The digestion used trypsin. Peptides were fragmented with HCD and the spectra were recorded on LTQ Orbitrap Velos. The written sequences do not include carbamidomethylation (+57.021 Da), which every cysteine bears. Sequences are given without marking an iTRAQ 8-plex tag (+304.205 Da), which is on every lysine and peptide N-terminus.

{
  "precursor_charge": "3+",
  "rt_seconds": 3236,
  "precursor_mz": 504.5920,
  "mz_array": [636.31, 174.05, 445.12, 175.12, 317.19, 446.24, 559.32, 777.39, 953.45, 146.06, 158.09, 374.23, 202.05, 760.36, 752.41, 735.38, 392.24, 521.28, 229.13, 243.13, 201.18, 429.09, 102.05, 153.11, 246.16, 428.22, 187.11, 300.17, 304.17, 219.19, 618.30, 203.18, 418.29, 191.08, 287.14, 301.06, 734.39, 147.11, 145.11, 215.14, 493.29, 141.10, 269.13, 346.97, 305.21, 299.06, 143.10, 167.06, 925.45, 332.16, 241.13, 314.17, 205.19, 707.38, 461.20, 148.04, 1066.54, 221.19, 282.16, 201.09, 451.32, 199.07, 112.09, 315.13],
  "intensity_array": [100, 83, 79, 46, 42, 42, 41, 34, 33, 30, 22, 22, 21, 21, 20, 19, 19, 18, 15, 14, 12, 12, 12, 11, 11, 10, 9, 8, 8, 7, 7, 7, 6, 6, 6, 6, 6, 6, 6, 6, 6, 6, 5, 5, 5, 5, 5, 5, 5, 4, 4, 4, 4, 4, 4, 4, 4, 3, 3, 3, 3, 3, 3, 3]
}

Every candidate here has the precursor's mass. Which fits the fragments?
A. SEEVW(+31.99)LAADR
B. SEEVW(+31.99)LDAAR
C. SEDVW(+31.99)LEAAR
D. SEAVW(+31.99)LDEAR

Choice C (SEDVW(+31.99)LEAAR).

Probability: 0.90
Ions assigned:
m/z 102.05: imm E
m/z 112.09: imm R-NH3
m/z 158.09: y1-NH3
m/z 175.12: y1
m/z 201.09: EA internal
m/z 215.14: LE-CO internal
m/z 229.13: y2-NH3
m/z 243.13: LE internal
m/z 246.16: y2
m/z 300.17: y3-NH3
m/z 304.17: W(+31.99)L-CO internal
m/z 305.21: tag ion
m/z 314.17: LEA internal
m/z 317.19: y3
m/z 332.16: W(+31.99)L internal
m/z 392.24: b1
m/z 428.22: y4-H2O
m/z 446.24: y4
m/z 461.20: W(+31.99)LE internal
m/z 493.29: a2
m/z 521.28: b2
m/z 559.32: y5
m/z 618.30: b3-H2O
m/z 636.31: b3
m/z 707.38: a4
m/z 735.38: b4
m/z 760.36: y6-NH3
m/z 777.39: y6
m/z 925.45: a5
m/z 953.45: b5
m/z 1066.54: b6